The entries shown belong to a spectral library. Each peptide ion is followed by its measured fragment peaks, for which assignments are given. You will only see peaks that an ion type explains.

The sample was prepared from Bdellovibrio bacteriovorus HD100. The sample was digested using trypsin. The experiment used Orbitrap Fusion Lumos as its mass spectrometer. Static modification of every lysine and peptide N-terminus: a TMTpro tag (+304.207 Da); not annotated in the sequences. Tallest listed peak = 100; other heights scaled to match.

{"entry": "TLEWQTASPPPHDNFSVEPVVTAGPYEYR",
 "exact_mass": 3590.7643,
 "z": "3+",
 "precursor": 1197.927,
 "moz": [447.20, 519.34, 544.25, 648.39, 784.36, 834.47, 855.39, 882.95, 939.97, 956.45, 962.53, 1055.51, 1056.51, 1063.57, 1134.60, 1137.54, 1171.07, 1186.07, 1186.57, 1203.62, 1221.64, 1251.63, 1380.68, 1566.77, 1713.84],
 "I": [13, 25, 11, 84, 26, 33, 11, 13, 16, 26, 35, 11, 12, 21, 40, 53, 25, 50, 100, 31, 81, 70, 36, 25, 12],
 "assignment": ["int. PPHD", "b2", "int. PPPHD", "b3", "y6", "b4", "y7", "b13^2+", "b14^2+", "y8", "b5", "y9", "y9 13C", "b6", "b7", "y20^2+", "b18^2+", "y21^2+", "y21^2+ 13C", "b8-H2O", "b8", "y11", "y12", "y14", "y15"]}
Probability correct: 99%